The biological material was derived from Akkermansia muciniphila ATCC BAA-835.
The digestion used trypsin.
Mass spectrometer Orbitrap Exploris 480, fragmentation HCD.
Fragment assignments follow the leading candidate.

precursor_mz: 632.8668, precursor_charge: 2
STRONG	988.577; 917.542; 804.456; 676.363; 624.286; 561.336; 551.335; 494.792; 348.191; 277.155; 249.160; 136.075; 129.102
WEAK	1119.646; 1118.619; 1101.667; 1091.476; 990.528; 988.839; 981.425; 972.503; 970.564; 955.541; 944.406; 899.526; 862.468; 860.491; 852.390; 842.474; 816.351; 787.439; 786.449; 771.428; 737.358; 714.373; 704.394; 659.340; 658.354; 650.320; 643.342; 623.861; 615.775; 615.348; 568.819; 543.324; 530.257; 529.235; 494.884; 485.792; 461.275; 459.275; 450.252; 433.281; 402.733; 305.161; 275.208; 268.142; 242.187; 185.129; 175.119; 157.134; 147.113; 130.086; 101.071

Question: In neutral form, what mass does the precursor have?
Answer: M = (m/z − 1.00728) × 2 = 1263.719 Da.

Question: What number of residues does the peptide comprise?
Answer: 11 amino acid residues.

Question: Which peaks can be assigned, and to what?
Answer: 249.16 is a2; 988.58 is y9; 494.79 is y9 2+; 277.16 is b2; 348.19 is b3; 804.46 is y7; 676.36 is y6; 136.08 is immonium Y; 917.54 is y8; 551.34 is y10 2+; 129.10 is y1-H2O; 561.34 is y5; 623.86 is precursor-H2O 2+; 658.35 is y6-H2O; 147.11 is y1; 459.28 is y8 2+; 275.21 is y2; 704.39 is b6; 130.09 is y1-NH3; 402.73 is y7 2+; 1118.62 is b10; 990.53 is b9; 461.28 is b4; 786.45 is y7-H2O; 970.56 is y9-H2O; 242.19 is internal-LK; 433.28 is a4; 1101.67 is y10; 659.34 is y6-NH3; 899.53 is y8-H2O; 485.79 is y9-H2O 2+; 862.47 is b8; 185.13 is internal-LA; 543.32 is y5-H2O; 157.13 is internal-LA-CO; 101.07 is immonium Q

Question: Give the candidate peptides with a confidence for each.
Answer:
1. YLALKDGTQKK (confidence 0.99)
Apparently also in the isolation window: QREDSAEQFR (2+, m/z 633.30): 175.12 is y1; 529.24 is b4; 737.36 is y6; 816.35 is b7; 852.39 is y7; 944.41 is b8; 981.43 is y8; 1091.48 is b9